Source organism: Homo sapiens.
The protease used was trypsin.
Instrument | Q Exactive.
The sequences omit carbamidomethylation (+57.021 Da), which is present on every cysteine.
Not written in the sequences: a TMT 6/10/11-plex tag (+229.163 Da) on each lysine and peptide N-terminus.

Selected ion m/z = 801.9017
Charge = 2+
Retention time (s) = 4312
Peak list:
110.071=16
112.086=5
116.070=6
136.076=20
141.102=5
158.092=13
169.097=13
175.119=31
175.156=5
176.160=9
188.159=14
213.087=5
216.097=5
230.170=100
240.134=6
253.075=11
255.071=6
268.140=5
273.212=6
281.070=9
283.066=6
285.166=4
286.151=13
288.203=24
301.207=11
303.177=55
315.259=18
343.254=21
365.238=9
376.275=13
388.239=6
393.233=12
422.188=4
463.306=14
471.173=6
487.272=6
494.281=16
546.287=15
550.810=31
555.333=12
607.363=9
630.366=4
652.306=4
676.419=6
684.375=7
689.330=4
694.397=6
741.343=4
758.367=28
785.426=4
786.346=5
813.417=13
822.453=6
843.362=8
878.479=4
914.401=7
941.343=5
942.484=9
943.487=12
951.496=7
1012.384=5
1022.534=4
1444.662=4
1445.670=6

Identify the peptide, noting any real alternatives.
YTISQEAYDQR - very strong

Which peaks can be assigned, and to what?
112.086 (imm(R-NH3)); 136.076 (imm(Y)); 158.092 (y1-NH3+); 175.119 (y1+); 230.170 (intact tag); 285.166 (y2-H2O+); 286.151 (y2-NH3+); 303.177 (y2+); 365.238 (a1+); 393.233 (b1+); 494.281 (b2+); 607.363 (b3+); 652.306 (y5+); 694.397 (b4+); 822.453 (b5+); 951.496 (b6+); 1022.534 (b7+)

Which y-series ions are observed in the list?
y1, y2 and y5.

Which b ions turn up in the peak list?
b1, b2, b3, b4, b5, b6 and b7.

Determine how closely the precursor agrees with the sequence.
The theoretical value, m/z 801.9017, yields a relative error of 0.0 ppm.

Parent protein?
Tubulin-folding cofactor B (TBCB, Q99426), residues 107 to 117.